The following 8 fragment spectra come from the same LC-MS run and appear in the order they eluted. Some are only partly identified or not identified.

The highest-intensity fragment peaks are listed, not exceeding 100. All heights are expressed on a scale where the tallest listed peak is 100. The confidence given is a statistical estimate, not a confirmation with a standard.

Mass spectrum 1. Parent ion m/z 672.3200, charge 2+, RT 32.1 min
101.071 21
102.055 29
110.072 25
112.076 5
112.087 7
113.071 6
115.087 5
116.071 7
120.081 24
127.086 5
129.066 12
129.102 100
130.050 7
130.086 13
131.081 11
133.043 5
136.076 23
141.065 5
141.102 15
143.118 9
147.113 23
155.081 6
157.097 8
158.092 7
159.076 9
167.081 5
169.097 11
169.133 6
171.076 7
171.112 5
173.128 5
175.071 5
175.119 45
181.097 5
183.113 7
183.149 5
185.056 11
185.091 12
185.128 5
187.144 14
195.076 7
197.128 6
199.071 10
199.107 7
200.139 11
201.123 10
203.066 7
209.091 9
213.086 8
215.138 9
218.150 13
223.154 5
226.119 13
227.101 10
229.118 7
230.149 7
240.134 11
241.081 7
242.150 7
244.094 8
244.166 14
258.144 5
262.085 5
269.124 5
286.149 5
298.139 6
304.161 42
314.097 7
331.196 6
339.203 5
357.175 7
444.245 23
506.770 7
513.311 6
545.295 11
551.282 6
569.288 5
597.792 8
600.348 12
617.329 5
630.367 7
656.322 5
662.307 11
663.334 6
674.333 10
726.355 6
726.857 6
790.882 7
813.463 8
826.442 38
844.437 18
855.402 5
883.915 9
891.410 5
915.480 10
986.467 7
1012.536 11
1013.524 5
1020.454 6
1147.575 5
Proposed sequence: N(+0.98)SEPAGLETPEAK
Certainty: almost certain, 99%
Species: Homo sapiens
Annotated peaks:
147.113,y1+
218.150,y2+
444.245,y4+
545.295,y5+
674.333,y6+
844.437,y8+
915.480,y9+
1012.536,y10+
506.770,y10++
203.066,b2+
129.102,y1-H2O+
130.086,y1-NH3+
200.139,y2-H2O+
201.123,y2-NH3+
656.322,y6-H2O+
185.056,b2-H2O+
314.097,b3-H2O+
175.071,a2+
226.119,internal PAG
242.150,internal AGL
298.139,internal EPA
339.203,internal PAGL
102.055,imm. E

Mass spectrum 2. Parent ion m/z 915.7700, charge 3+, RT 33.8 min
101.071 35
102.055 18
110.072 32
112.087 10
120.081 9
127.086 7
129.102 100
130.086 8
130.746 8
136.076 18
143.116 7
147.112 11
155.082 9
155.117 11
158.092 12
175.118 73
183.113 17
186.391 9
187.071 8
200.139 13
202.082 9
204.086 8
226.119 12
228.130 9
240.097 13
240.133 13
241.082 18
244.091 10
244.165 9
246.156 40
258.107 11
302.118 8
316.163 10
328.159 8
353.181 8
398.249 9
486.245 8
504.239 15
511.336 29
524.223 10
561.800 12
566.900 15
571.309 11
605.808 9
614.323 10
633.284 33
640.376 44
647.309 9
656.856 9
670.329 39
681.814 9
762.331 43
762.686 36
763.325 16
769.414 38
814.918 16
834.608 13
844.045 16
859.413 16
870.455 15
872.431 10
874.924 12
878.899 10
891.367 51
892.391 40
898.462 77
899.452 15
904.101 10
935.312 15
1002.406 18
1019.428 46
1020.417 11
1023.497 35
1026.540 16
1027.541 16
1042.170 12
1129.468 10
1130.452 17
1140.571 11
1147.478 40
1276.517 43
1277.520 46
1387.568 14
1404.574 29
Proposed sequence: IRQLEEEKNSLQEQQEEEEEAR at M+1
Certainty: highly likely, 90%
Species: Homo sapiens
Annotated peaks:
175.118,y1+
246.156,y2+
504.239,y4+
633.284,y5+
762.331,y6+
891.367,y7+
1019.428,y8+
1147.478,y9+
1276.517,y10+
1404.574,y11+
398.249,b3+
511.336,b4+
640.376,b5+
769.414,b6+
898.462,b7+
1026.540,b8+
614.323,b10++
158.092,y1-NH3+
1002.406,y8-NH3+
1129.468,y9-H2O+
1130.452,y9-NH3+
1387.568,y11-NH3+
127.086,b2-NH3++
561.800,b9-H2O++
605.808,b10-NH3++
202.082,internal NS
240.097,internal QE-H2O
258.107,internal QE
101.071,imm. Q
102.055,imm. E
112.087,imm. R-NH3
1027.541,b8+ isotope
1277.520,y10+ isotope

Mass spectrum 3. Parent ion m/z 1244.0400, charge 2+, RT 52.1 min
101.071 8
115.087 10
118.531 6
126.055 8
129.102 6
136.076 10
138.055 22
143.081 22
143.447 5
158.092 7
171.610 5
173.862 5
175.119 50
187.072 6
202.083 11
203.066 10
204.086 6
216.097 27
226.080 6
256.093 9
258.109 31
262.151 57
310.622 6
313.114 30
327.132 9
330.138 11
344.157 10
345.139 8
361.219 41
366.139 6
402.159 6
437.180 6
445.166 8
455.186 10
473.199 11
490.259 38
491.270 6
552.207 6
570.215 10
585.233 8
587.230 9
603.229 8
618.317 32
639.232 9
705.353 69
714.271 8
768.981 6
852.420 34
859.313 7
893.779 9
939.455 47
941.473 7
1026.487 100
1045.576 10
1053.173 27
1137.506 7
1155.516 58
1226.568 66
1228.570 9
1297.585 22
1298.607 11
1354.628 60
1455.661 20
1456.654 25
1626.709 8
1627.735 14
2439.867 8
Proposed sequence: AADSQNSGEGNTGAAESSFSQEVSR at M+1
Certainty: highly likely, 85%
Alternative assignments: other - less likely, 15%
Species: Homo sapiens
Annotated peaks:
175.119,y1+
262.151,y2+
361.219,y3+
490.259,y4+
618.317,y5+
705.353,y6+
852.420,y7+
939.455,y8+
1026.487,y9+
1155.516,y10+
1226.568,y11+
1297.585,y12+
1354.628,y13+
1455.661,y14+
1626.709,y16+
143.081,b2+
258.109,b3+
345.139,b4+
473.199,b5+
158.092,y1-NH3+
1137.506,y10-H2O+
327.132,b4-H2O+
455.186,b5-H2O+
570.215,b6-NH3+
714.271,b8-NH3+
115.087,a2+
187.072,internal AD
202.083,internal NS
203.066,internal DS
216.097,internal SQ
330.138,internal SQN
344.157,internal NTGA
402.159,internal ADSQ
445.166,internal DSQN
101.071,imm. Q
1456.654,y14+ isotope

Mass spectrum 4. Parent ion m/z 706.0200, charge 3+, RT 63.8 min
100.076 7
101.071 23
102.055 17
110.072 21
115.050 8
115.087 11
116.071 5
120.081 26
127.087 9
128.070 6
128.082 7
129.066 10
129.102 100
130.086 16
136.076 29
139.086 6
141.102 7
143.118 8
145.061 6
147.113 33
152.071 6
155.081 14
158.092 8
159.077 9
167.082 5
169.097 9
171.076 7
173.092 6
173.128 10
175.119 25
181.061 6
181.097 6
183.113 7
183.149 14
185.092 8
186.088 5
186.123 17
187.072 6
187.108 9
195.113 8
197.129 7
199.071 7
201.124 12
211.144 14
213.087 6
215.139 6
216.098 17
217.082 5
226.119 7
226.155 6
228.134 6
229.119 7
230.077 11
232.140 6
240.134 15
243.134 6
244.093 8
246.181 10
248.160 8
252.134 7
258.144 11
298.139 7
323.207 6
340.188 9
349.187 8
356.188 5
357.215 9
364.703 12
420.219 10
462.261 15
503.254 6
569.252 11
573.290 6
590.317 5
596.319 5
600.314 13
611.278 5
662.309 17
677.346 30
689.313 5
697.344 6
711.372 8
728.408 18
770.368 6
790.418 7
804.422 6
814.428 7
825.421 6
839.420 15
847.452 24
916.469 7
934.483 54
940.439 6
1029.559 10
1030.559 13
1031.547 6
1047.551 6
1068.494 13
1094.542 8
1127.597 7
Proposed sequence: GGDPLEKQDQISGLSQSEVK at M+1
Certainty: more likely than not, 80%
Alternative assignments: GGDPLEKQDQ(+0.98)ISGLSQSEVK - less likely, 5%
The 1 Da shift has two readings: isotope or deamidation.
Species: Homo sapiens
Annotated peaks, assuming the first:
147.113,y1+
246.181,y2+
462.261,y4+
590.317,y5+
677.346,y6+
847.452,y8+
934.483,y9+
115.050,b2+
230.077,b3+
569.252,b6+
697.344,b7+
825.421,b8+
940.439,b9+
1068.494,b10+
129.102,y1-H2O+
130.086,y1-NH3+
357.215,y3-H2O+
573.290,y5-NH3+
916.469,y9-H2O+
1029.559,y10-H2O+
240.134,internal ISG-H2O
258.144,internal ISG
340.188,internal PLE
101.071,imm. Q
102.055,imm. E
1030.559,y10-H2O+ isotope

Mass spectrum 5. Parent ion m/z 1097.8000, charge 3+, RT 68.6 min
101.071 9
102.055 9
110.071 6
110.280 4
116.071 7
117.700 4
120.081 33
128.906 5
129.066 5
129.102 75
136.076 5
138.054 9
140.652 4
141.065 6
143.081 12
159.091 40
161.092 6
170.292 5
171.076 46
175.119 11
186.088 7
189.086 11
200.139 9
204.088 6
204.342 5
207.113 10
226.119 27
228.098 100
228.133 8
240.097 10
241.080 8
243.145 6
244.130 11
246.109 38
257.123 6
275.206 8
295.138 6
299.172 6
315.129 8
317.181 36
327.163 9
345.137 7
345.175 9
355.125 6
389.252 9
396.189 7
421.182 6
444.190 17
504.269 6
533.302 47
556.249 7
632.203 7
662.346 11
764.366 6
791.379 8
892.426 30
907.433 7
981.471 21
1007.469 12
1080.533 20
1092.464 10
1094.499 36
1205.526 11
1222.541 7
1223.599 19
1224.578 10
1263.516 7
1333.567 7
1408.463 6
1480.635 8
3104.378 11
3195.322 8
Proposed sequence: STGVSFWTQDSDENEQEQQSDTEEGSNKK at M+1
Certainty: highly likely, 90%
Species: Homo sapiens
Annotated peaks:
275.206,y2+
389.252,y3+
533.302,y5+
662.346,y6+
791.379,y7+
892.426,y8+
1007.469,y9+
1094.499,y10+
1222.541,y11+
1263.516,y22++
189.086,b2+
246.109,b3+
345.175,b4+
129.102,y1-H2O+
1205.526,y11-NH3+
1333.567,y12-NH3+
171.076,b2-H2O+
228.098,b3-H2O+
327.163,b4-H2O+
1092.464,b10-NH3+
161.092,a2+
317.181,a4+
226.119,internal GVS-H2O
243.145,internal NK
244.130,internal GVS
257.123,internal QQ
345.137,internal TQD
421.182,internal SFW
101.071,imm. Q
102.055,imm. E
120.081,imm. F
159.091,imm. W

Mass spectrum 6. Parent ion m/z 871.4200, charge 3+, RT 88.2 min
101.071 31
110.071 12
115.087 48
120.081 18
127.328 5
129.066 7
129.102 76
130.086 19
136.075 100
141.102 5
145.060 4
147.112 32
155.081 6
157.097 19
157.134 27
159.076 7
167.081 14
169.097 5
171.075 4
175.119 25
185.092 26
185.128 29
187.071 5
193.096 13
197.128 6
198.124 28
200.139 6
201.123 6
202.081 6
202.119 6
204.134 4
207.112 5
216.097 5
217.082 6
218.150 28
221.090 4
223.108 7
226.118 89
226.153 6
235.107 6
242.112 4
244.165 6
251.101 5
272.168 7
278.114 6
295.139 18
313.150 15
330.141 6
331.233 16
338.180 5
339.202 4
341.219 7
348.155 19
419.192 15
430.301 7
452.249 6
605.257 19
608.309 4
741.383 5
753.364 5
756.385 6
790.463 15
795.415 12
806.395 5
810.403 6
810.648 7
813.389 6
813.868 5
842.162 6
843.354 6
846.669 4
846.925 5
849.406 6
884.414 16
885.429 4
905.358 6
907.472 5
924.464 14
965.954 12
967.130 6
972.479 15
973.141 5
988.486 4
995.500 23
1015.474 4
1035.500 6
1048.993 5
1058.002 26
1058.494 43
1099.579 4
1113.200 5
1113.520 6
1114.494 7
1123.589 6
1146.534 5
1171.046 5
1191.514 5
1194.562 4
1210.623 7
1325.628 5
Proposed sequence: LASPQ(+0.98)PSYAADANDSKAEYSDVLAK
Certainty: about even, 55%
Alternative assignments: LASPQPSYAADANDSKAEYSDVLAK at M+1 - less likely, 35%; LASPQPSYAADAN(+0.98)DSKAEYSDVLAK - less likely, 5%
Species: Homo sapiens
Annotated peaks, assuming the first:
147.112,y1+
218.150,y2+
331.233,y3+
430.301,y4+
795.415,y7+
924.464,y8+
995.500,y9+
1123.589,y10+
1210.623,y11+
813.389,y15++
884.414,y17++
965.954,y18++
1058.002,y20++
1171.046,y22++
185.128,b2+
129.102,y1-H2O+
130.086,y1-NH3+
200.139,y2-H2O+
201.123,y2-NH3+
1048.993,y20-H2O++
1113.520,y21-H2O++
157.134,a2+
244.165,a3+
330.141,internal PSY-H2O
348.155,internal PSY
419.192,internal PSYA
605.257,internal PSYAAD
136.075,imm. Y
1058.494,y20++ isotope

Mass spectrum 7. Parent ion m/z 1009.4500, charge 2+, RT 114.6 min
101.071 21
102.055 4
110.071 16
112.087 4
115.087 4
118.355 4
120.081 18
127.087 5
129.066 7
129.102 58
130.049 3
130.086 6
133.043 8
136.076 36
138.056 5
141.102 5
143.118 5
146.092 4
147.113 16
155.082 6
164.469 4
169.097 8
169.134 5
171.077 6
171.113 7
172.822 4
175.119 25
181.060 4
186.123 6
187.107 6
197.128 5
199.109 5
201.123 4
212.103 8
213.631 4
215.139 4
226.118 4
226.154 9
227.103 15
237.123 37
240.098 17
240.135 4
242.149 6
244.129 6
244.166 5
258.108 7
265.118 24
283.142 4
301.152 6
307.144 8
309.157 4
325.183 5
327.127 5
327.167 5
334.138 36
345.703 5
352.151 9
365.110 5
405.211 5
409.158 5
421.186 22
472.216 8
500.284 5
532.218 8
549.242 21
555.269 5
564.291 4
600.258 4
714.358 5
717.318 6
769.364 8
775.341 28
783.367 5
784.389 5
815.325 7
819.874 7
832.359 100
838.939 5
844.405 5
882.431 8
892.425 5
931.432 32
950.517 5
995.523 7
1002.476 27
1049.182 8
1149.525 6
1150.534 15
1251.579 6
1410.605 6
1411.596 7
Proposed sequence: TYSVGVC(+57.02)TFAVGPEQGGC(+57.02)K at M+1
Certainty: highly likely, 90%
Species: Homo sapiens
Annotated peaks:
147.113,y1+
307.144,y2+
421.186,y4+
549.242,y5+
775.341,y7+
832.359,y8+
931.432,y9+
1002.476,y10+
1149.525,y11+
1410.605,y13+
265.118,b2+
352.151,b3+
129.102,y1-H2O+
130.086,y1-NH3+
532.218,y5-NH3+
815.325,y8-NH3+
334.138,b3-H2O+
237.123,a2+
127.087,internal GP-CO
143.118,internal AV-CO
155.082,internal GP
169.097,internal SV-H2O
171.113,internal AV
187.107,internal SV
199.109,internal PE-CO
226.118,internal SVG-H2O
227.103,internal PE
240.098,internal EQ-H2O
244.129,internal SVG
258.108,internal EQ
101.071,imm. Q
102.055,imm. E
120.081,imm. F
133.043,imm. C(cam)
136.076,imm. Y
1150.534,y11+ isotope
1411.596,y13+ isotope

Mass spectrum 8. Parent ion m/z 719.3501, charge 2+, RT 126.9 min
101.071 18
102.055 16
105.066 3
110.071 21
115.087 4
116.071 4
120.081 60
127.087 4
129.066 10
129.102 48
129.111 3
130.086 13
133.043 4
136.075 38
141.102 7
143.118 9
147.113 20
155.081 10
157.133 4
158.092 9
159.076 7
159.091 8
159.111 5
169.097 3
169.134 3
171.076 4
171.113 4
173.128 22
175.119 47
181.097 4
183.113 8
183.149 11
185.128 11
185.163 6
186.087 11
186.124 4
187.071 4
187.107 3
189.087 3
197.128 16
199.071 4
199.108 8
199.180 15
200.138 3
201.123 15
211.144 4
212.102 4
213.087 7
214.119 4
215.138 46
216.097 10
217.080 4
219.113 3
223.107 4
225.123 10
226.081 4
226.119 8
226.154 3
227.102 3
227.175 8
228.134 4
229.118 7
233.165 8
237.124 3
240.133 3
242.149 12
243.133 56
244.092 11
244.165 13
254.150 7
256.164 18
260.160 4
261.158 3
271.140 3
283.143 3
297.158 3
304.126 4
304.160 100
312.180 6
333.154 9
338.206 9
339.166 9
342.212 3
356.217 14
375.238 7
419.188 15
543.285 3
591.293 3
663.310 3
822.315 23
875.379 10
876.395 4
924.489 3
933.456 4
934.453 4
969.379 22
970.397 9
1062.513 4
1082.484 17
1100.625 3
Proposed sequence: ELILFSNSDN(+0.98)ER
Certainty: almost certain, 99%
Annotated peaks:
175.119,y1+
304.160,y2+
419.188,y3+
822.315,y7+
969.379,y8+
1082.484,y9+
243.133,b2+
356.217,b3+
158.092,y1-NH3+
225.123,b2-H2O+
338.206,b3-H2O+
102.055,a1+
215.138,a2+
199.180,internal LI-CO
227.175,internal LI
233.165,internal LF-CO
261.158,internal LF
120.081,imm. F
129.111,imm. R

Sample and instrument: The specimen is from Homo sapiens. Conditions of this sample: strain: HUVEC (primary human umbilical vein endothelial cells); material: endothelial cells; treatment: interleukin 1-beta; extract: nuclear protein fraction; method: label-free DDA, Q Exactive. The sample was digested using trypsin. For these spectra the fragmentation method was HCD.